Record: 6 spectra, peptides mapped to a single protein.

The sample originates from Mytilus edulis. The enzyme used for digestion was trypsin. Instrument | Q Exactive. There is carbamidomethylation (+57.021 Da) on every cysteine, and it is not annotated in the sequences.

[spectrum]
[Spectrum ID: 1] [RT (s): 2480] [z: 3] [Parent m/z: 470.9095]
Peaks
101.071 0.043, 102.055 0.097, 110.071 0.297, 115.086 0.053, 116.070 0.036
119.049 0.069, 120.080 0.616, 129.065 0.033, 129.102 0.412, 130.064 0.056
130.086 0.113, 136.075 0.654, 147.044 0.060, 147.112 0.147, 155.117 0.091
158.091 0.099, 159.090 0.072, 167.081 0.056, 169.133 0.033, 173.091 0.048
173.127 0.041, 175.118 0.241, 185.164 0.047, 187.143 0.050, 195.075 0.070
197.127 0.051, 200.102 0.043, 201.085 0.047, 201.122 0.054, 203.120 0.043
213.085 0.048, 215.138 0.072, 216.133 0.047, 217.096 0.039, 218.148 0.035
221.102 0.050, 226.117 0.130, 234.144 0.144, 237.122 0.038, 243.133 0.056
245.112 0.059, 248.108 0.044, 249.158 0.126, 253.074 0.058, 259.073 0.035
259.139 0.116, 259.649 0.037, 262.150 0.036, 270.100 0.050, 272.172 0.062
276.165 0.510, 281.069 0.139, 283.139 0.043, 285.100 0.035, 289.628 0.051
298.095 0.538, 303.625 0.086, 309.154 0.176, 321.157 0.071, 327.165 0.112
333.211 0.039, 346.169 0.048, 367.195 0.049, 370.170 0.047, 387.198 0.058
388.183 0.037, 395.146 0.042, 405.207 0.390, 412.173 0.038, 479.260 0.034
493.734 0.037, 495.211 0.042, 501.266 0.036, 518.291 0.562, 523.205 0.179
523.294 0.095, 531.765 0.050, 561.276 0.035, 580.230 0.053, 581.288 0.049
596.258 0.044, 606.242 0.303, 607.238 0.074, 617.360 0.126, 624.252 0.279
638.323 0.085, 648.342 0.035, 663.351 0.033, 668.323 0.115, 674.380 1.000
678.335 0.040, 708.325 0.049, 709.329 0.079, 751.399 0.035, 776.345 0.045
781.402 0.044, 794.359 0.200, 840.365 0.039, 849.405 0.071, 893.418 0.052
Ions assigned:
- immonium Q, 101.071
- immonium E, 102.055
- immonium H, 110.071
- y1-NH3, 158.091
- y1, 175.118
- int TI-CO, 187.143
- int TI-H2O, 197.127
- int TI, 215.138
- int PQ, 226.117
- int IE, 243.133
- y2-NH3, 259.139
- y4²⁺, 259.649
- a2, 270.100
- y2, 276.165
- b2, 298.095
- b5-H2O²⁺, 303.625
- int PQT-H2O, 309.154
- int PQT, 327.165
- y3-H2O, 387.198
- y3-NH3, 388.183
- b3, 395.146
- y3, 405.207
- a4, 495.211
- y4-NH3, 501.266
- y4, 518.291
- b4, 523.205
- a5, 596.258
- b5-H2O, 606.242
- y5, 617.360
- b5, 624.252
- y6, 674.380
- b7-H2O, 776.345
- b7, 794.359
- b8, 893.418
Ranking:
1. CHPQTIGVIETR, very strong, 99%

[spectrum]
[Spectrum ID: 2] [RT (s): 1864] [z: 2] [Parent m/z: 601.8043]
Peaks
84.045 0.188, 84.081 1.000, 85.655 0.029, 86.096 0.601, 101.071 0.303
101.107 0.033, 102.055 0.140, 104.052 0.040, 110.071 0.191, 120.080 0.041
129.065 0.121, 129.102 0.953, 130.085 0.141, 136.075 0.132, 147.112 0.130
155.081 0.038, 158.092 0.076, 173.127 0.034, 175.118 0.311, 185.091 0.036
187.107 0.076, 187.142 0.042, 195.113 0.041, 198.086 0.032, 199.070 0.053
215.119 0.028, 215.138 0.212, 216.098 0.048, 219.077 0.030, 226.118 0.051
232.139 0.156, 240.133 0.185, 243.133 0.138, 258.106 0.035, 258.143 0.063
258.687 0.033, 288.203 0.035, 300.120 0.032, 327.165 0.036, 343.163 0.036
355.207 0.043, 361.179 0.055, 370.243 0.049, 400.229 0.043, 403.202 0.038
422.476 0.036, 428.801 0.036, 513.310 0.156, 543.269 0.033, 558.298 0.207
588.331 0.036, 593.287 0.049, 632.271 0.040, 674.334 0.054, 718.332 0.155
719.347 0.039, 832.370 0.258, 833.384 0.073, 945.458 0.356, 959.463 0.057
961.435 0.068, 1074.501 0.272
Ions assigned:
- immonium E-H2O, 84.045
- immonium K-NH3, 84.081
- immonium L/I, 86.096
- a1, 101.107
- immonium E, 102.055
- y1-NH3, 158.092
- y1, 175.118
- y2, 232.139
- b2-H2O, 240.133
- b2, 258.143
- y3, 361.179
- p-NH3²⁺, 593.287
- y6, 718.332
- y7, 832.370
- y8, 945.458
- y9, 1074.501
Ranking:
1. KEINDIEEGR, very strong, 99%

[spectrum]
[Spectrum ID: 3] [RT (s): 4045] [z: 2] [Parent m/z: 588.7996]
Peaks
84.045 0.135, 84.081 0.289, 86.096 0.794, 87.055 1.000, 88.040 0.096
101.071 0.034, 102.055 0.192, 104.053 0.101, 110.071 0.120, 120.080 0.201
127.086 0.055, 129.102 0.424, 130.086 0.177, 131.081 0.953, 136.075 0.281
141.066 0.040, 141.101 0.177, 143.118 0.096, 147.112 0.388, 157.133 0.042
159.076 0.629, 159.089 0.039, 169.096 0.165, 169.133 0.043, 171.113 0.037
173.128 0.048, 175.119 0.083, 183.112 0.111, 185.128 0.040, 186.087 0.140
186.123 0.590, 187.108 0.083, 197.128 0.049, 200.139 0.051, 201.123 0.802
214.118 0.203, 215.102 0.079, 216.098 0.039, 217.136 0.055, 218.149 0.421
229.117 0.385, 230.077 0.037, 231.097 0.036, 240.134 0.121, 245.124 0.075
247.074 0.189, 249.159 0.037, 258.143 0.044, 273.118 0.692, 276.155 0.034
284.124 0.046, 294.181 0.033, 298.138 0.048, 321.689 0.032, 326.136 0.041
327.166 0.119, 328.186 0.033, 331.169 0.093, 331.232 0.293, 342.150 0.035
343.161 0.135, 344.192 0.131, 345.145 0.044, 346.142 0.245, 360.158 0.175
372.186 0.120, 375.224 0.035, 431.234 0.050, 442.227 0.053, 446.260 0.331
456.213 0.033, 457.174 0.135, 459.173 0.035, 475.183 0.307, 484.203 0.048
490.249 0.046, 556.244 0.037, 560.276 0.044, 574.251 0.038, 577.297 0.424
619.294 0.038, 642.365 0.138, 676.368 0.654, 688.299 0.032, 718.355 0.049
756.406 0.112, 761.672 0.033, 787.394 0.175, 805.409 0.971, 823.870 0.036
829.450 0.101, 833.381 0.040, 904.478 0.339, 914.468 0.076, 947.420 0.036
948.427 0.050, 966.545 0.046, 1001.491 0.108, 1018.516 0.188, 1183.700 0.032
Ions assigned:
- immonium E-H2O, 84.045
- immonium K-NH3, 84.081
- immonium L/I, 86.096
- immonium N, 87.055
- immonium D, 88.040
- immonium E, 102.055
- immonium M, 104.053
- y1-H2O, 129.102
- y1-NH3, 130.086
- a2, 131.081
- b2-H2O, 141.066
- y1, 147.112
- int IA-CO, 157.133
- b2, 159.076
- int IA, 185.128
- int AN, 186.087
- int NV-CO, 186.123
- y2-H2O, 200.139
- y2-NH3, 201.123
- int NV, 214.118
- y2, 218.149
- int VE, 229.117
- a3, 245.124
- int MD, 247.074
- b3, 273.118
- int VEV, 328.186
- y3, 331.232
- int EVM-H2O, 342.150
- int NVE, 343.161
- a4, 344.192
- int VMD, 346.142
- int EVM, 360.158
- b4, 372.186
- int NVEV, 442.227
- y4, 446.260
- int EVMD, 475.183
- b5-NH3, 484.203
- y5-NH3, 560.276
- y5, 577.297
- y6, 676.368
- y7-H2O, 787.394
- y7, 805.409
- y8, 904.478
- y9-NH3, 1001.491
- y9, 1018.516
Ranking:
1. SANVEVMDIAK, very strong, 99%

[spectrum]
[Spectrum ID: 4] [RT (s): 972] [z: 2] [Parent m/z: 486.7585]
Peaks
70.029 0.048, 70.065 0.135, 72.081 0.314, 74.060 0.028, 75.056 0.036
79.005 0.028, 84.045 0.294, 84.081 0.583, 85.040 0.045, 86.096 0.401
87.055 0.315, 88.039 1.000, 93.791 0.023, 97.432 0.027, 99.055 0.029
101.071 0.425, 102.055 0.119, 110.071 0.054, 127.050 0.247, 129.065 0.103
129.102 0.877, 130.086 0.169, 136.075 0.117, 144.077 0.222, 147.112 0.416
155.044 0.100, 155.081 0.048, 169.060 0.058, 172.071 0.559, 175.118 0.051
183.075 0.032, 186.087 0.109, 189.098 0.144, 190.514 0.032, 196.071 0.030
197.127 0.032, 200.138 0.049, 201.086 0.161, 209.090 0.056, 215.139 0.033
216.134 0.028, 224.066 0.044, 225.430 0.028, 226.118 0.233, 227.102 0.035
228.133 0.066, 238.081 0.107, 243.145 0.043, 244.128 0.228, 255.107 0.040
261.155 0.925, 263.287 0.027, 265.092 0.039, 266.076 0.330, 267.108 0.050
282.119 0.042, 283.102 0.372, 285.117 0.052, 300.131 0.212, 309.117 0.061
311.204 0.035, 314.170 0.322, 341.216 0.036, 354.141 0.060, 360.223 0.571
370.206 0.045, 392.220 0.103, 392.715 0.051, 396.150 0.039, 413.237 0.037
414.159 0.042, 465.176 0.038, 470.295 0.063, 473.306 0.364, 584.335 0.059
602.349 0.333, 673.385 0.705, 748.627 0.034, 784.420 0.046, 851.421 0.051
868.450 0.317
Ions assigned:
- immonium V, 72.081
- immonium E-H2O, 84.045
- immonium K-NH3, 84.081
- immonium L/I, 86.096
- a1, 87.055
- immonium Q, 101.071
- immonium E, 102.055
- y1-H2O, 129.102
- y1-NH3, 130.086
- a2, 144.077
- y1, 147.112
- b2-NH3, 155.044
- b2, 172.071
- int AE-H2O, 183.075
- int GQ, 186.087
- int AE, 201.086
- y2-H2O, 243.145
- y2-NH3, 244.128
- y2, 261.155
- b3-H2O, 282.119
- b3-NH3, 283.102
- b3, 300.131
- int AEI, 314.170
- b4-NH3, 354.141
- y3, 360.223
- y7-H2O²⁺, 392.220
- y7-NH3²⁺, 392.715
- int AEIV, 413.237
- y4, 473.306
- y5-H2O, 584.335
- y5, 602.349
- y6, 673.385
- y7-NH3, 784.420
Ranking:
1. NGQAEIVNK, very strong, 99%

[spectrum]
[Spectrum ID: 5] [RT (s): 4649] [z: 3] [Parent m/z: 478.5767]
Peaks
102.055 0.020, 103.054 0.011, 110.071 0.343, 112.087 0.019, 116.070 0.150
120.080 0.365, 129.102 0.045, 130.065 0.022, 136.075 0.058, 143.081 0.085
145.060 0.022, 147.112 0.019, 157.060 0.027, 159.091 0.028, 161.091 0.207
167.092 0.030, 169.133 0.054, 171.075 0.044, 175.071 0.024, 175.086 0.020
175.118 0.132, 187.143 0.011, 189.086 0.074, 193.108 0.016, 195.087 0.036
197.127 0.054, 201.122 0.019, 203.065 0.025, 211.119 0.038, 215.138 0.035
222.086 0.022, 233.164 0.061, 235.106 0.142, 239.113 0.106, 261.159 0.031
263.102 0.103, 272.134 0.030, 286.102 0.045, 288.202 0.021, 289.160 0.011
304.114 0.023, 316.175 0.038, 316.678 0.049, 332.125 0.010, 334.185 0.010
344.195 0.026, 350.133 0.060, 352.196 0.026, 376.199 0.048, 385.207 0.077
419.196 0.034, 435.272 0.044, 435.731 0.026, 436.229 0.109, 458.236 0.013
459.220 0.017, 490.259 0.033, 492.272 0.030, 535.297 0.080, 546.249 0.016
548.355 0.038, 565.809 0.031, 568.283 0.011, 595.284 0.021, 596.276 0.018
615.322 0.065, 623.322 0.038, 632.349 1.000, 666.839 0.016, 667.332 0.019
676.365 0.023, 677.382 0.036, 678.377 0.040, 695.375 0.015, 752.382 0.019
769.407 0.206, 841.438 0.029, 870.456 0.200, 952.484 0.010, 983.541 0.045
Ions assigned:
- immonium H, 110.071
- immonium R-NH3, 112.087
- immonium F, 120.080
- a2, 161.091
- int PV-CO, 169.133
- b2-H2O, 171.075
- int SD-CO, 175.071
- y1, 175.118
- int LT-CO, 187.143
- b2, 189.086
- int PV, 197.127
- int SD, 203.065
- int TH-CO, 211.119
- int LT, 215.138
- int FL-CO, 233.164
- int DF-CO, 235.106
- int TH, 239.113
- int FL, 261.159
- int DF, 263.102
- y2-NH3, 272.134
- b3-H2O, 286.102
- y2, 289.160
- b3, 304.114
- y5²⁺, 316.678
- int SDF-H2O, 332.125
- int HPV, 334.185
- int PVF, 344.195
- int SDF, 350.133
- int LTH, 352.196
- y6²⁺, 385.207
- y7²⁺, 435.731
- y3, 436.229
- int PVFN, 458.236
- y8²⁺, 492.272
- y4, 535.297
- b5-H2O, 546.249
- y9²⁺, 565.809
- y5-NH3, 615.322
- y10²⁺, 623.322
- y5, 632.349
- y11²⁺, 666.839
- y6-NH3, 752.382
- y6, 769.407
- y7, 870.456
- y8, 983.541
Ranking:
1. TSDFLTHPVFNR, very strong, 99%

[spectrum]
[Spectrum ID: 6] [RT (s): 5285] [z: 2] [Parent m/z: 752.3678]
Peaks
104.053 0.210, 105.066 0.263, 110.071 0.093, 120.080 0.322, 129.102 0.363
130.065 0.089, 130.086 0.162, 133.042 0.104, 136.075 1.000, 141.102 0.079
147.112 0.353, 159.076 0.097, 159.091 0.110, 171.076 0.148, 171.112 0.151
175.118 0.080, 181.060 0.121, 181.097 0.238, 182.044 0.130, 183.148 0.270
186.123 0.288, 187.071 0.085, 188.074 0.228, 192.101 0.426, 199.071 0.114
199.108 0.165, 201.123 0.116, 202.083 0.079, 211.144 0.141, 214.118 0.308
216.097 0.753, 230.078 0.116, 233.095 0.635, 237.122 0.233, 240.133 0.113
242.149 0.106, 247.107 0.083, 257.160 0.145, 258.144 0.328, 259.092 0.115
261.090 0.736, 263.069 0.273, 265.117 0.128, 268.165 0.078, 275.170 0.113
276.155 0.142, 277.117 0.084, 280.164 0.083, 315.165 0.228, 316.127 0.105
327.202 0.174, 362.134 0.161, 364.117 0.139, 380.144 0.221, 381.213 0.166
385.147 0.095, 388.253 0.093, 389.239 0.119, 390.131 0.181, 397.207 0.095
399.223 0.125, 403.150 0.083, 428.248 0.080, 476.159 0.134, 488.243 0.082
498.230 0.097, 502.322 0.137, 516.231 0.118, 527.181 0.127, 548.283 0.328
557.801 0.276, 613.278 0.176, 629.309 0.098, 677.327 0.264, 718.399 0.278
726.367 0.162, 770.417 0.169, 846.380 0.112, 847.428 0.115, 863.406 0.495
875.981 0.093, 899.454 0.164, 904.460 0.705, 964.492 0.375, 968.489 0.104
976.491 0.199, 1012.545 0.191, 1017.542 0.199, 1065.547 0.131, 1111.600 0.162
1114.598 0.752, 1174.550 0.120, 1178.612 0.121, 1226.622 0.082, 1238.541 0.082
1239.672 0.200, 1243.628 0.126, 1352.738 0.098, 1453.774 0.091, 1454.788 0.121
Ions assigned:
- immonium M, 104.053
- y1-H2O, 129.102
- y1-NH3, 130.086
- y1, 147.112
- a2, 233.095
- y2-H2O, 258.144
- b2, 261.090
- int PLG, 268.165
- y2, 276.155
- a3, 362.134
- y3, 389.239
- b3, 390.131
- int EPLG, 397.207
- y4, 502.322
- y10²⁺, 557.801
- int PLGETD, 613.278
- y6, 718.399
- y8, 904.460
- y9, 1017.542
- y10, 1114.598
- y11-NH3, 1226.622
- y11, 1243.628
Ranking:
1. MEEPLGETDLIEK, very strong, 99%

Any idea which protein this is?
Glycine cleavage system P protein (MEDL_18607, A0A8S3R8L1).

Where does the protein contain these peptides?
MEEPLGETDLIEK (89-101), CHPQTIGVIETR (207-218), NGQAEIVNK (426-434), TSDFLTHPVFNR (499-510), SANVEVMDIAK (858-868), KEINDIEEGR (877-886).

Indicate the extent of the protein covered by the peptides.
Residue count: 67 covered of 973 total (7%).